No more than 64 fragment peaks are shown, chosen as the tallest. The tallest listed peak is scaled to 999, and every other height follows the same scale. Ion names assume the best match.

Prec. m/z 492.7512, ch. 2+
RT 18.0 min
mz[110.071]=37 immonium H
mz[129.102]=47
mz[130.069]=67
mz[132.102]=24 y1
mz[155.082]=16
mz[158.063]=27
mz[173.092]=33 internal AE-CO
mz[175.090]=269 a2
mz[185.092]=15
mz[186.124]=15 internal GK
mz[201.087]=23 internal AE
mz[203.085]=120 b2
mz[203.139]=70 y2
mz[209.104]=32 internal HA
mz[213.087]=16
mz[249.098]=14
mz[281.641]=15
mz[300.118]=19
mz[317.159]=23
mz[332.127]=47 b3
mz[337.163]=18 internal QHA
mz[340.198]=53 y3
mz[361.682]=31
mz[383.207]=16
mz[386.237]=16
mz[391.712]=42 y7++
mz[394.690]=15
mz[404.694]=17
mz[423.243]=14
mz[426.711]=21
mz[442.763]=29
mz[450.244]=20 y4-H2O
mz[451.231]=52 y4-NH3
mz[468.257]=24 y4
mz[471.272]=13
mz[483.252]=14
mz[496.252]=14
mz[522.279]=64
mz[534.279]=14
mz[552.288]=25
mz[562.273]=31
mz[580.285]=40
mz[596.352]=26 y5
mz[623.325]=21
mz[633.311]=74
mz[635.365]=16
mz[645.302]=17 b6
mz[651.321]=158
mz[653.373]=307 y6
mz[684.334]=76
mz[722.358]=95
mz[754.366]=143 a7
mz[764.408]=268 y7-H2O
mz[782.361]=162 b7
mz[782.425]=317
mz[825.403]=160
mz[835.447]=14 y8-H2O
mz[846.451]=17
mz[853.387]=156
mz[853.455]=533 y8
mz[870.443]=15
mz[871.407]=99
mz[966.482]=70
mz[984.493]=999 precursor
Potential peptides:
* MAEGKQHAL [0.99]
PTMs: none
Chemical formula: C41H69N13O13S
Calculated mass: 983.4859 Da
Precursor error: +2.0 ppm
Matched intensity: 64%
Taxon: Homo sapiens
Observed mass: 983.488 Da

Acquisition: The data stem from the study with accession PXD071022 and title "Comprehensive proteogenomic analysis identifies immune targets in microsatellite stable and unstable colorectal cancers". This one is from Homo sapiens. Enzyme: none (no digestion step). Which instrument? Orbitrap Ascend.